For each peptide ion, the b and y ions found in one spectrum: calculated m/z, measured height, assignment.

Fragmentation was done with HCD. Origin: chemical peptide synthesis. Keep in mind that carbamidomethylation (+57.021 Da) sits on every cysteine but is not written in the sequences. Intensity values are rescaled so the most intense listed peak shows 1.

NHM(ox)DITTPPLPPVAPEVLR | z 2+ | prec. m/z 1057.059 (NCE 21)
<peaks>
1) 175.119 <0.10> y1
2) 252.109 <0.08> b2
3) 399.145 <0.03> b3
4) 514.171 <0.04> b4
5) 613.367 <0.05> y5
6) 627.255 <0.17> b5
7) 684.404 <0.07> y6
8) 728.303 <0.04> b6
9) 829.351 <0.53> b7
10) 977.578 <0.38> y9
11) 1000.038 <0.07> y18++
12) 1136.541 <0.28> b10
13) 1187.715 <0.05> y11
14) 1284.767 <1.00> y12
15) 1385.815 <0.11> y13
16) 1429.714 <0.05> b13
17) 1486.863 <0.16> y14
18) 1500.752 <0.04> b14
19) 1714.974 <0.04> y16
</peaks>

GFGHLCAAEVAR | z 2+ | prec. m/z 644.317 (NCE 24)
<peaks>
1) 175.119 <0.11> y1
2) 205.097 <0.03> b2
3) 246.156 <0.07> y2
4) 262.119 <0.02> b3
5) 345.224 <0.14> y3
6) 399.178 <0.42> b4
7) 474.267 <0.09> y4
8) 512.262 <0.62> b5
9) 513.761 <0.57> y9++
10) 542.272 <0.85> y10++
11) 545.304 <0.17> y5
12) 615.806 <0.10> y11++
13) 616.341 <0.23> y6
14) 672.292 <0.18> b6
15) 743.329 <0.09> b7
16) 776.372 <1.00> y7
17) 814.366 <0.08> b8
18) 889.456 <0.78> y8
19) 943.409 <0.09> b9
20) 1026.515 <0.04> y9
21) 1042.477 <0.09> b10
22) 1083.536 <0.07> y10
23) 1113.515 <0.09> b11
</peaks>

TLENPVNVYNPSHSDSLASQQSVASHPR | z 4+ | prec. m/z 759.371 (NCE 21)
<peaks>
1) 215.139 <0.50> b2
2) 344.182 <0.19> b3
3) 458.225 <0.19> b4
4) 567.300 <0.06> y5
5) 630.973 <0.06> y18+++
6) 668.988 <0.06> y19+++
7) 723.342 <0.25> y20+++
8) 753.400 <0.19> y7
9) 756.365 <0.12> y21+++
10) 794.379 <0.19> y22+++
11) 827.402 <0.06> y23+++
12) 859.753 <1.00> y24+++
13) 897.767 <0.50> y25+++
14) 940.781 <0.81> y26+++
15) 1084.509 <0.06> y20++
</peaks>

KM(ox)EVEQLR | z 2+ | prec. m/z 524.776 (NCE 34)
<peaks>
1) 175.119 <0.83> y1
2) 276.138 <0.12> b2
3) 288.203 <0.12> y2
4) 416.262 <0.21> y3
5) 460.729 <0.04> y7++
6) 545.304 <0.38> y4
7) 644.373 <0.46> y5
8) 773.415 <1.00> y6
9) 920.451 <0.42> y7
</peaks>

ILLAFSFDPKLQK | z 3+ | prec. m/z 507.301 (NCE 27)
<peaks>
1) 147.113 <0.06> y1
2) 227.175 <0.54> b2
3) 275.171 <0.03> y2
4) 307.205 <0.19> y5++
5) 340.259 <0.06> b3
6) 388.255 <0.03> y3
7) 411.297 <0.02> b4
8) 438.253 <0.03> y7++
9) 481.769 <0.15> y8++
10) 516.350 <0.01> y4
11) 555.303 <0.55> y9++
12) 590.822 <0.46> y10++
13) 613.403 <0.36> y5
14) 647.364 <1.00> y11++
15) 703.906 <0.26> y12++
16) 728.430 <0.10> y6
17) 875.499 <0.14> y7
18) 962.531 <0.26> y8
19) 1109.599 <0.13> y9
20) 1180.636 <0.05> y10
</peaks>

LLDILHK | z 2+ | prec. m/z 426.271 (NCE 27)
<peaks>
1) 147.113 <0.05> y1
2) 227.175 <0.20> b2
3) 284.172 <0.17> y2
4) 313.187 <0.01> y5++
5) 342.202 <0.09> b3
6) 369.729 <0.09> y6++
7) 397.256 <0.08> y3
8) 455.286 <0.02> b4
9) 510.340 <0.11> y4
10) 625.367 <1.00> y5
11) 705.429 <0.01> b6
12) 738.451 <0.38> y6
</peaks>

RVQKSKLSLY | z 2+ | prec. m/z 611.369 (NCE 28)
<peaks>
1) 420.774 <0.12> b7++
2) 464.290 <0.19> b8++
3) 512.330 <0.12> b4
4) 520.832 <1.00> b9++
5) 727.457 <0.06> b6
6) 840.541 <0.12> b7
</peaks>